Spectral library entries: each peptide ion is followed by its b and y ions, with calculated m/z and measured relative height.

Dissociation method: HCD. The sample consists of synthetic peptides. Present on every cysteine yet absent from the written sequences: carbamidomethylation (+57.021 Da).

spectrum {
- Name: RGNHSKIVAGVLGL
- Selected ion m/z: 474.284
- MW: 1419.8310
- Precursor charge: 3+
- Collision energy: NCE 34
	132.102 8398 y1
	189.123 10000 y2
	233.119 200 b4++
	302.207 1300 y3
	328.173 500 b3
	340.683 1300 b6++
	397.225 2100 b7++
	446.759 1500 b8++
	465.232 2100 b4
	482.278 1400 b9++
	510.789 7798 b10++
	547.340 500 y11++
	552.264 1300 b5
	560.323 4299 b11++
	616.865 300 b12++
	645.375 300 b13++
	680.359 1200 b6
	793.443 1300 b7
	892.511 600 b8
	963.548 200 b9
	1020.570 700 b10
	1119.638 200 b11
}

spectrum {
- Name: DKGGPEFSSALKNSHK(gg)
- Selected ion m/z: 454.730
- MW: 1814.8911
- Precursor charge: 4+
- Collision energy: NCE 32
	131.081 600 y1++
	228.116 400 b5++
	244.129 1400 b2
	261.156 3501 y1
	292.637 800 b6++
	301.151 300 b3
	333.517 200 y8+++
	358.172 6802 b4
	364.196 1000 y5++
	366.172 300 b7++
	398.215 2400 y2
	420.738 1700 y6++
	455.225 2600 b5
	456.257 2100 y7++
	485.247 2000 y3
	486.916 800 y12+++
	499.773 4600 y8++
	543.289 7100 y9++
	584.267 10000 b6
	599.290 3401 y4
	616.823 3701 y10++
	681.344 900 y11++
	727.385 3899 y5
	729.870 1700 y12++
	731.336 2300 b7
	758.381 1300 y13++
	778.379 300 b15++
	840.469 1700 y6
	911.506 700 y7
	976.437 300 b10
	998.538 500 y8
	1085.570 400 y9
}

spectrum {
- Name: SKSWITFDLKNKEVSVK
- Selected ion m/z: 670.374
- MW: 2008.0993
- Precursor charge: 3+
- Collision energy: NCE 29
	147.113 2300 y1
	216.134 3899 b2
	246.181 500 y2
	303.166 900 b3
	333.213 800 y3
	432.282 500 y4
	466.282 500 y8++
	489.246 700 b4
	522.824 2800 y9++
	561.324 500 y5
	602.330 600 b5
	653.872 700 y11++
	689.419 500 y6
	704.396 3000 y12++
	760.938 2300 y13++
	789.420 300 b13++
	803.462 1600 y7
	853.977 2700 y14++
	897.493 10000 y15++
	931.557 500 y8
	932.004 400 b16++
	965.473 900 b8
	1044.641 300 y9
	1078.557 200 b9
	1159.668 400 y10
	1306.737 300 y11
	1407.784 500 y12
}

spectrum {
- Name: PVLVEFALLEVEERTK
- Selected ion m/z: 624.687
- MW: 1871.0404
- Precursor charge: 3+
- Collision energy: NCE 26
	197.128 2200 b2
	310.213 900 b3
	381.211 200 y6++
	404.262 100 y3
	409.281 300 b4
	445.733 200 y7++
	502.275 300 y8++
	533.304 300 y4
	538.324 200 b5
	558.817 200 y9++
	594.335 100 y10++
	662.347 700 y5
	667.869 600 y11++
	685.392 200 b6
	732.391 1801 y12++
	756.429 600 b7
	761.415 800 y6
	781.925 2900 y13++
	838.467 10000 y14++
	869.513 700 b8
	888.001 1899 y15++
	890.458 1200 y7
	1003.542 500 y8
	1111.640 100 b10
	1116.626 200 y9
	1187.663 100 y10
}

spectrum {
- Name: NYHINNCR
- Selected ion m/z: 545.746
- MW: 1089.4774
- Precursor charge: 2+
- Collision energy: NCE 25
	175.119 200 y1
	278.114 300 b2
	335.150 200 y2
	407.193 10000 y6++
	415.172 2100 b3
	449.193 300 y3
	488.725 1500 y7++
	563.235 2600 y4
	642.299 100 b5
	676.320 3501 y5
	756.342 100 b6
	813.378 2500 y6
}

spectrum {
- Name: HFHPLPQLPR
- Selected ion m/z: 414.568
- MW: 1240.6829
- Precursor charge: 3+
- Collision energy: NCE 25
	211.600 200 b3++
	260.127 900 b4++
	272.172 400 y2
	285.135 600 b2
	305.687 6699 y5++
	316.669 1200 b5++
	385.256 900 y3
	410.756 300 y7++
	422.194 2900 b3
	429.224 100 b7++
	513.314 900 y4
	519.246 200 b4
	610.367 10000 y5
	632.330 1400 b5
	723.451 100 y6
	820.504 200 y7
}

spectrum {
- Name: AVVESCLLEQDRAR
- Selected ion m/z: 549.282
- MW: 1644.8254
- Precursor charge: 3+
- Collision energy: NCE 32
	171.113 2000 b2
	175.119 200 y1
	246.156 200 y2
	270.181 300 b3
	402.257 700 y3
	444.238 200 y7++
	500.780 300 y8++
	580.796 600 y9++
	624.312 4700 y10++
	688.833 5498 y11++
	738.367 10000 y12++
	787.901 200 y13++
}

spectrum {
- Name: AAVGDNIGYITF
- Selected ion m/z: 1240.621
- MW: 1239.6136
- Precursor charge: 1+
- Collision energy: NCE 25
	242.150 200 b3
	267.134 500 y2
	299.171 300 b4
	380.218 200 y3
	414.198 800 b5
	528.241 2600 b6
	543.281 200 y4
	600.303 300 y5
	641.325 10000 b7
	698.347 2500 b8
	713.387 1300 y6
	827.430 600 y7
	861.410 8301 b9
	974.494 7500 b10
	999.478 500 y9
	1075.542 2500 b11
	1098.547 900 y10
}

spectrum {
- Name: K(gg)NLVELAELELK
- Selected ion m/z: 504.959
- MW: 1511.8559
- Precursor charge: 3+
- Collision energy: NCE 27
	147.113 800 y1
	235.640 200 b3++
	260.197 1300 y2
	285.174 600 b4++
	349.695 600 b5++
	351.705 1100 y6++
	357.188 1400 b2
	389.239 1000 y3
	406.237 500 b6++
	408.247 1100 y7++
	441.756 200 b7++
	470.272 7100 b3
	502.324 3601 y4
	506.277 200 b8++
	522.303 200 y9++
	569.341 3501 b4
	631.366 6602 y5
	698.383 9199 b5
	702.403 10000 y6
	811.467 3101 b6
	815.487 4600 y7
	882.504 600 b7
	944.530 5601 y8
	1011.547 400 b8
	1043.598 500 y9
}

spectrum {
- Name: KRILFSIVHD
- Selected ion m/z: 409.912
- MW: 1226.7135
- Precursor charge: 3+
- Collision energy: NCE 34
	134.045 3701 y1
	199.647 300 b3++
	242.132 100 y4++
	256.189 400 b4++
	271.104 10000 y2
	285.203 700 b2
	329.724 200 b5++
	370.172 3501 y3
	373.240 300 b6++
	398.287 600 b3
	429.782 100 b7++
	483.256 1000 y4
	511.371 1200 b4
	550.317 200 y9++
	570.288 2500 y5
	658.440 200 b5
	717.357 500 y6
	745.472 400 b6
	858.556 400 b7
}

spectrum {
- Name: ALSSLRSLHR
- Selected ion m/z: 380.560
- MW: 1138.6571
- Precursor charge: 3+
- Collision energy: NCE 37
	175.119 10000 y1
	185.128 1300 b2
	312.178 1100 y2
	334.701 300 y5++
	391.243 300 y6++
	425.262 900 y3
	434.759 1400 y7++
	478.275 7002 y8++
	512.294 3301 y4
	534.817 1500 y9++
}

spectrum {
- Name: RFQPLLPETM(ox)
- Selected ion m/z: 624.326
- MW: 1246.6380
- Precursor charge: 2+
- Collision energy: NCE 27
	166.053 3101 y1
	267.101 2400 y2
	432.235 800 b3
	493.196 5898 y4
	606.280 700 y5
	642.372 1000 b5
	755.456 10000 b6
	816.417 600 y7
	981.552 2400 b8
	1082.599 1400 b9
}

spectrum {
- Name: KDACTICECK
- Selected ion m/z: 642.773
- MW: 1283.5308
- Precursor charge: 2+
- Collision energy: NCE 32
	147.113 2580 y1
	244.129 2795 b2
	307.143 9785 y2
	315.166 1613 b3
	345.168 430 b6++
	425.183 215 b7++
	436.186 2150 y3
	475.197 1182 b4
	485.693 215 y7++
	576.245 1075 b5
	596.217 8709 y4
	689.329 2795 b6
	709.301 3226 y5
	810.348 4837 y6
	849.359 1398 b7
	970.379 4084 y7
	978.402 3333 b8
	1041.416 7633 y8
	1138.433 1398 b9
	1156.443 10000 y9
}

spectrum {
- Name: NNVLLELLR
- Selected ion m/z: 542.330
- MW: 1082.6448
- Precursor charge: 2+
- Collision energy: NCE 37
	175.119 2100 y1
	229.093 7402 b2
	288.203 500 y2
	328.162 3000 b3
	401.287 1801 y3
	530.330 2900 y4
	643.414 7100 y5
	756.498 10000 y6
	855.566 3201 y7
	969.609 200 y8
}